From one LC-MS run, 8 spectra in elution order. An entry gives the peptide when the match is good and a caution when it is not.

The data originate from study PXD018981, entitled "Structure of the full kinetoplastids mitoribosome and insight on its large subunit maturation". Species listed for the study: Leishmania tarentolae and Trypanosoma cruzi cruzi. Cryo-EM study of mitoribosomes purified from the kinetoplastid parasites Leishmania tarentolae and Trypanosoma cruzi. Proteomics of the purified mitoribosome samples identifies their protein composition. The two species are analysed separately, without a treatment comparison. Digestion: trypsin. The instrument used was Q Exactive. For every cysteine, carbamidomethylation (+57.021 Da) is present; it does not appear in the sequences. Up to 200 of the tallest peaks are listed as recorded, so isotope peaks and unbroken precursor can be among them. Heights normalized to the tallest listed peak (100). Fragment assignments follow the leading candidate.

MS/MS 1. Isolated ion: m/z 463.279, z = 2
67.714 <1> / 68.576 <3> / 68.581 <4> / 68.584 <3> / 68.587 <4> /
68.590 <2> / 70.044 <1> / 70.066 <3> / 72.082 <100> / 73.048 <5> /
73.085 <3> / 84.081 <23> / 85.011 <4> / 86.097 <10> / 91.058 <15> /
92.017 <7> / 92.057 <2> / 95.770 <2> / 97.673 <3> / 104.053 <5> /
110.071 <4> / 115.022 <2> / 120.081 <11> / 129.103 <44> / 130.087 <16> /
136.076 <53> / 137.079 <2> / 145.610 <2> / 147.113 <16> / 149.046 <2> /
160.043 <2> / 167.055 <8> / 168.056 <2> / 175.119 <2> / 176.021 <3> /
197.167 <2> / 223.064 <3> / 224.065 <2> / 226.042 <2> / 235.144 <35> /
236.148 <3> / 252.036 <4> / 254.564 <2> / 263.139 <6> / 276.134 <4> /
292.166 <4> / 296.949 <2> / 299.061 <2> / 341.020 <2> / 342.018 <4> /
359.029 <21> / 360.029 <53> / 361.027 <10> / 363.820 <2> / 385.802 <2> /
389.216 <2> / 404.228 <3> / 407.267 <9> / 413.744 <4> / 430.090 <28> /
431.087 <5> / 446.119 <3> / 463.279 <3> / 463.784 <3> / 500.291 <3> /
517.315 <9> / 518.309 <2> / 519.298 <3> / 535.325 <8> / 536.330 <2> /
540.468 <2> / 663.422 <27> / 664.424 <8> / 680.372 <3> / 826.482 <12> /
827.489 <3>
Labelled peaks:
147.11: y1
407.27: y3
535.33: y4
663.42: y5
826.48: y6
413.74: y6^2+
263.14: b2
519.30: b4
129.10: y1-H2O
130.09: y1-NH3
517.32: y4-H2O
235.14: a2
463.28: parent^2+
276.13: int. QF
292.17: int. YK
389.22: int. QFL
404.23: int. KQF
72.08: Imm-V
84.08: Imm-K-NH3
86.10: Imm-L/I
120.08: Imm-F
136.08: Imm-Y
73.09: Imm-V 13C
137.08: Imm-Y 13C
236.15: a2 13C
463.78: parent^2+ 13C
536.33: y4 13C
664.42: y5 13C
827.49: y6 13C
Hits:
1. VYKQFLK	very high, 99%
Share of listed intensity explained: 63%

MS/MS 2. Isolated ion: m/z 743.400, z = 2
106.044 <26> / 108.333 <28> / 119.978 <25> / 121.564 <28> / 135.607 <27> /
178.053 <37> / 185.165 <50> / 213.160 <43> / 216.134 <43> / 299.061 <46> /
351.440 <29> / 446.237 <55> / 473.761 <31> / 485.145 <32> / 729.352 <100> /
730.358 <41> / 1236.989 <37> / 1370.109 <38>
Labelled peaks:
446.24: y4
729.35: y7
213.16: b2
185.17: a2
730.36: y7 13C
Hits:
1. VLESLSKPADSPSR	low, 60%

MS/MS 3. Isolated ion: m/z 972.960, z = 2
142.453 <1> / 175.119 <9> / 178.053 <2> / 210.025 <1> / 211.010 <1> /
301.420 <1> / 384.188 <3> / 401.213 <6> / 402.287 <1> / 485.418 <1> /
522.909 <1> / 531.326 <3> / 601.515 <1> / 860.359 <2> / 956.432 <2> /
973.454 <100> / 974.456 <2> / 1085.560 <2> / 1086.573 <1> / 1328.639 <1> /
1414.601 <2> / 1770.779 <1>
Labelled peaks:
175.12: y1
402.29: y3
531.33: y4
1085.56: y8
1328.64: y11
860.36: b8
1414.60: b12
1770.78: b15
956.43: b9-NH3
Hits:
1. MDDVRAGDIYYDEVKR	high, 90%
Share of listed intensity explained: 16%

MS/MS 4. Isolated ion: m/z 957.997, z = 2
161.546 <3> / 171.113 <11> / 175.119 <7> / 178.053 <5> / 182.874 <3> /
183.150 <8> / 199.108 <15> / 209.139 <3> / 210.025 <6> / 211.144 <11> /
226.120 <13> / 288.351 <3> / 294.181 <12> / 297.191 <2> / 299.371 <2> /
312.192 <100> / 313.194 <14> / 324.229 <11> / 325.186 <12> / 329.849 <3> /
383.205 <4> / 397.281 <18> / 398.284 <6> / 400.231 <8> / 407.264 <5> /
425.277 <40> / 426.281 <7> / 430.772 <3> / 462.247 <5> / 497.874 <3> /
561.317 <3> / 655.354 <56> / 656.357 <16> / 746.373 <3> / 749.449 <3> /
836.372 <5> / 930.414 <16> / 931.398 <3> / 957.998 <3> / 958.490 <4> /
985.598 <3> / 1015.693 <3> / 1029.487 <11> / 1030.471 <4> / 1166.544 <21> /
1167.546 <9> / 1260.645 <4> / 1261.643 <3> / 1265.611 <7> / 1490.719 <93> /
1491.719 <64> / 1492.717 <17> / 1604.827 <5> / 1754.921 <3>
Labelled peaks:
175.12: y1
400.23: y3
655.35: y6
930.41: y8
1029.49: y9
1166.54: y10
1265.61: y11
1490.72: y13
199.11: b2
312.19: b3
425.28: b4
749.45: b7
985.60: b9
1260.65: b11
383.21: y3-NH3
294.18: b3-H2O
407.26: b4-H2O
171.11: a2
397.28: a4
958.00: parent^2+
183.15: int. PI-CO
211.14: int. PI
226.12: int. PQ
324.23: int. PII
325.19: int. PQV
462.25: int. PQVH
561.32: int. PQVHV
313.19: b3 13C
398.28: a4 13C
426.28: b4 13C
656.36: y6 13C
1167.55: y10 13C
1261.64: b11 13C
1491.72: y13 13C
1492.72: y13 13C2
Hits:
1. TPIIPQVHVCDGPTPQR	very high, 99%
Share of listed intensity explained: 91%

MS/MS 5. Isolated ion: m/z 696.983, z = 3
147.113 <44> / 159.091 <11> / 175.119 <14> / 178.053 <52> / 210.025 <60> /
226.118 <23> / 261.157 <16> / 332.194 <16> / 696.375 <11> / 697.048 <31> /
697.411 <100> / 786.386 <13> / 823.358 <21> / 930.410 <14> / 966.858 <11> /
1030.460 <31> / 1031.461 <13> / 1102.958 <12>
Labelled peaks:
147.11: y1
261.16: y2
332.19: y3
823.36: y7
786.39: b7
1030.46: b9
159.09: Imm-W
1031.46: b9 13C
Hits:
1. RGTGLWDEDHVNDFDANK	high, 90%
Share of listed intensity explained: 33%

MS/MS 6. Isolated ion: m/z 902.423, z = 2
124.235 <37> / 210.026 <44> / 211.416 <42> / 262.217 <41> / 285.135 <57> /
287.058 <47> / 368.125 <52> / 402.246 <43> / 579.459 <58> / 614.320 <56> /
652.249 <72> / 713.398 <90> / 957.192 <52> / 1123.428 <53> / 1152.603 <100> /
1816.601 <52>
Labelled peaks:
402.25: y3
713.40: y6
1152.60: y10
285.14: b2
652.25: b5
Hits:
1. HFDHDPNLDVPDLNR	high, 90%
Share of listed intensity explained: 40%

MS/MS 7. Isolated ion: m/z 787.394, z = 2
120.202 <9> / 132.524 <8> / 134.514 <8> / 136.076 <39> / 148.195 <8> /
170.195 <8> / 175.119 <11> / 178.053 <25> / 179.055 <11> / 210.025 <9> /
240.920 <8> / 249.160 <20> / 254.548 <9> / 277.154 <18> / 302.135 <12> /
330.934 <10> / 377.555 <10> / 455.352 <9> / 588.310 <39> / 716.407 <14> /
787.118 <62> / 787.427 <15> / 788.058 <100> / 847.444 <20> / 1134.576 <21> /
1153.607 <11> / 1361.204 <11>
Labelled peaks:
175.12: y1
588.31: y6
716.41: y7
847.44: y8
1134.58: y10
277.15: b2
249.16: a2
136.08: Imm-Y
Hits:
1. IYYTWMKPGSATR	very high, 99%
Share of listed intensity explained: 35%

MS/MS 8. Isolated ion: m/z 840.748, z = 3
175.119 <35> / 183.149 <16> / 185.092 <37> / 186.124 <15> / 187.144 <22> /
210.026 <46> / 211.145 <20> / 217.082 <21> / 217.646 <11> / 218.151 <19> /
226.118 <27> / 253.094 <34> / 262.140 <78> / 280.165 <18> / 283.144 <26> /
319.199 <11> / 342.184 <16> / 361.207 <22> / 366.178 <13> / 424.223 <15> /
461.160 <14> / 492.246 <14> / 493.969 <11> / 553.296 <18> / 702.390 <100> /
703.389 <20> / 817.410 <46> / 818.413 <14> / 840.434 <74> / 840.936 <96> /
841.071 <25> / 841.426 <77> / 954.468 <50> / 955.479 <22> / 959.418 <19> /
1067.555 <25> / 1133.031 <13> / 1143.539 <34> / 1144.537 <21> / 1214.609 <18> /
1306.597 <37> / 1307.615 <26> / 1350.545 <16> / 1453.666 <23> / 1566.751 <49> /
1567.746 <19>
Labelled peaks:
262.14: y2
361.21: y3
492.25: y4
702.39: y6
817.41: y7
954.47: y8
1067.56: y9
1214.61: y10
959.42: b9
1143.54: b11
1306.60: b12
1453.67: b13
1566.75: b14
183.15: int. PL-CO
211.15: int. PL
217.08: int. DT
253.09: int. HD
342.18: int. PLM
366.18: int. LHD
424.22: int. YFL
703.39: y6 13C
818.41: y7 13C
955.48: y8 13C
1144.54: b11 13C
1567.75: b14 13C
Hits:
1. AGDTDSRQQLAYFLHDPLMVDK	high, 90%
Share of listed intensity explained: 54%